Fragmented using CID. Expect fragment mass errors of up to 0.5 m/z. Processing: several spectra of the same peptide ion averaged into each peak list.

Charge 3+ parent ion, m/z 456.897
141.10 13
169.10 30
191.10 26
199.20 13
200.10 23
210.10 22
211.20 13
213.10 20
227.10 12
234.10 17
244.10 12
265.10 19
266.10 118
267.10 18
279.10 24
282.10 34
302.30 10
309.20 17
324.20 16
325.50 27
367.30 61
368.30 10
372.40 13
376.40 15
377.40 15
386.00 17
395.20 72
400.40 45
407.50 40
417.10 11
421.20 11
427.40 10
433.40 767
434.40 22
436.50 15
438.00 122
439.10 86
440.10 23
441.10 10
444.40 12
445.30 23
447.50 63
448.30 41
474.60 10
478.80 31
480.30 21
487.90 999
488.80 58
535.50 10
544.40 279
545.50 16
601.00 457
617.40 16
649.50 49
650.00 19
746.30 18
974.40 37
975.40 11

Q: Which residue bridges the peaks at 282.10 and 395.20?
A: Spacing 113.10 -> leucine or isoleucine (L/I), residue mass 113.08.

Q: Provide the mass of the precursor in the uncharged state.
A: Mass (neutral) 1367.669 Da, computed as (m/z − 1.00728) × 3.

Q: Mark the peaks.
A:
169.10: b2
282.10: b3
325.50: y8+++
395.20: b4
433.40: y11+++
445.30: b8++
478.80: y8-H2O++
480.30: y4
487.90: y8++
544.40: y9++
601.00: y10++
649.50: y11++

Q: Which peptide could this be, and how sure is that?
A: {"APLIPMEHCTTR": "99%"}

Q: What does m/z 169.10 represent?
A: That's b2 at m/z 169.10, in other words the first 2 residues (AP), charge 1+.

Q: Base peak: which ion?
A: The m/z 487.90 peak is y8++, meaning the last 8 residues (PMEHCTTR), charge 2+.

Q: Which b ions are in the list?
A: b2, b3, b4 and b8.

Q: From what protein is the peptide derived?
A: SPARC (Sparc, P16975), residues 255 to 266.